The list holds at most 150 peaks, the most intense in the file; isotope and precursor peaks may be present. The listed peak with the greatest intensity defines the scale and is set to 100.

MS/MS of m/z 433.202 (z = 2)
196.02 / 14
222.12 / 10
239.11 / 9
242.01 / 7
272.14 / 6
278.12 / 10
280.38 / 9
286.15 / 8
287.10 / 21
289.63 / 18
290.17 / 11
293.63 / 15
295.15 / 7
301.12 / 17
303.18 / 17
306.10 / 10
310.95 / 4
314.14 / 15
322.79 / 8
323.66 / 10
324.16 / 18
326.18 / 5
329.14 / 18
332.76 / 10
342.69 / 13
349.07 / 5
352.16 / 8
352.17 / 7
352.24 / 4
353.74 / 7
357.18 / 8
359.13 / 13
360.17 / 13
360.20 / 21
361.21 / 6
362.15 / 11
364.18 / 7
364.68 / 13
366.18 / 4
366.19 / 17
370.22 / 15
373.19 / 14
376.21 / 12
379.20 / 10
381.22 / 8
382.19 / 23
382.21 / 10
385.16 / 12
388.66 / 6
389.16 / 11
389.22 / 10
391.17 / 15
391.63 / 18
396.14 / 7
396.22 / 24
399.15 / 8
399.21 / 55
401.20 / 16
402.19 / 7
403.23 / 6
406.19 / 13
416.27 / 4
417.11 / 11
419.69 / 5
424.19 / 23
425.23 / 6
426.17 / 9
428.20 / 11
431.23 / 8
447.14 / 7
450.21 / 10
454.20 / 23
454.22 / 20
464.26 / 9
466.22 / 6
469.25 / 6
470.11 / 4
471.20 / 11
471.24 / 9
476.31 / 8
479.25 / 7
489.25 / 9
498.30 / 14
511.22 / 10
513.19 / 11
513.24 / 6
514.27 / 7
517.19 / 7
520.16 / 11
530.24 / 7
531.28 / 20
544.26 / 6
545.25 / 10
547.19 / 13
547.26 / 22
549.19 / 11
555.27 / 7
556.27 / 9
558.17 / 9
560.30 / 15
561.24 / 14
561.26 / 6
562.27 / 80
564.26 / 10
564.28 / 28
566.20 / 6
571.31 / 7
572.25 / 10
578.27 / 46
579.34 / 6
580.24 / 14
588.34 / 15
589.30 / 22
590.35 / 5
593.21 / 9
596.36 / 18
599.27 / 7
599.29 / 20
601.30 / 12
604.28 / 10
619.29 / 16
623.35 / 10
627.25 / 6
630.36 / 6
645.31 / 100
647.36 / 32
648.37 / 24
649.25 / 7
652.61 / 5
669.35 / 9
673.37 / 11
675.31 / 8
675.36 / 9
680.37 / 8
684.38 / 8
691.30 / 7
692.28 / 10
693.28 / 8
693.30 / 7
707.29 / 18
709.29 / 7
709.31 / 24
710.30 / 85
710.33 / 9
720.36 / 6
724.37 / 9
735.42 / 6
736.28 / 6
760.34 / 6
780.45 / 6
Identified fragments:
399.21,y3 +SHR
562.27,y4 +Y
709.31,y5 +M[Oxidation]
691.30,b6
295.15,y2-NH3
382.19,y3-NH3
544.26,y4-H2O
545.25,y4-NH3
645.31,y5-CH4SO
692.28,y5-NH3
401.20,precursor-CH4SO 2+
424.19,precursor-H2O 2+
Candidates, best first:
  GVM[Oxidation]YSHR | highly likely, 90%
Molecular formula: C36H56N12O11S; Calculated monoisotopic mass: 864.3912 Da; Explained intensity: 18%; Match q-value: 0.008; Protein match: 3-methylmercaptopropionyl-CoA ligase (CCNA_00970, A0A0H3C895); Species: Caulobacter vibrioides; Observed mass: 864.389 Da

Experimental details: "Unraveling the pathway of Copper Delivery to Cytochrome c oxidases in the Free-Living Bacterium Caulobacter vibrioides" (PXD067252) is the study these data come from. Sample source (organism): Caulobacter vibrioides NA1000. Conditions of this sample: strain: NA1000; material: whole cells. Proteins were proteolysed with trypsin. Recorded on timsTOF Pro.